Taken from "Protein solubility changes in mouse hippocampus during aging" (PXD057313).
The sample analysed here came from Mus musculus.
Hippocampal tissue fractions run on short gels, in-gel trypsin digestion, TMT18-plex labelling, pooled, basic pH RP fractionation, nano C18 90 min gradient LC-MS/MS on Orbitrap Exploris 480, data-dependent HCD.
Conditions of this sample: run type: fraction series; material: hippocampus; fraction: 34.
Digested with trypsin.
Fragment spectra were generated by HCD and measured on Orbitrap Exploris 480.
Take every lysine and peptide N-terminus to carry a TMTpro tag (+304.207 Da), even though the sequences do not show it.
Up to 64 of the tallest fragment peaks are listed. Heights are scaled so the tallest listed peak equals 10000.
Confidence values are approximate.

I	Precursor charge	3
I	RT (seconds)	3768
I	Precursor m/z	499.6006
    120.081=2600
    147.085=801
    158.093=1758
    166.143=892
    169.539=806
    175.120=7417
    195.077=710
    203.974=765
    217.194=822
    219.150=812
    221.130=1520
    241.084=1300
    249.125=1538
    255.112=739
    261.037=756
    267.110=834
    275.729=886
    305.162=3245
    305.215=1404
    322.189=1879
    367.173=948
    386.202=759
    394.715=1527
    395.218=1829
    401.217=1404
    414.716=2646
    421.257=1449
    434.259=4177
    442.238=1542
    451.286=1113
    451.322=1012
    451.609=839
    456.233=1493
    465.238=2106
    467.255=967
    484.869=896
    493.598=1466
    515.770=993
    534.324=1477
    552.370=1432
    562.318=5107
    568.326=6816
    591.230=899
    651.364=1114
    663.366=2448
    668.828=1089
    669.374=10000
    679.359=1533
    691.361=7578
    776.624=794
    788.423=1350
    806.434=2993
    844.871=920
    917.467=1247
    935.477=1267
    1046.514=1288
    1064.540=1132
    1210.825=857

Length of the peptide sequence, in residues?
Residue count: 9.

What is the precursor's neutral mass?
Mass (neutral) 1495.780 Da, computed as (m/z − 1.00728) × 3.

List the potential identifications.
* EQEHTFVFR	secure, 99%

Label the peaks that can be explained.
120.08,imm F
158.09,y1-NH3
175.12,y1
221.13,int TF-CO
249.13,int TF
267.11,int EH
305.16,y2-NH3
305.22,intact tag
322.19,y2
394.72,y6-H2O^2+
414.72,b4^2+
421.26,y3
434.26,b1
456.23,b5-H2O^2+
465.24,b5^2+
493.60,p-H2O^3+
534.32,a2
562.32,b2
568.33,y4
651.36,y5-H2O
663.37,a3
669.37,y5
691.36,b3
788.42,y6-H2O
806.43,y6
917.47,y7-H2O
935.48,y7
1046.51,y8-NH3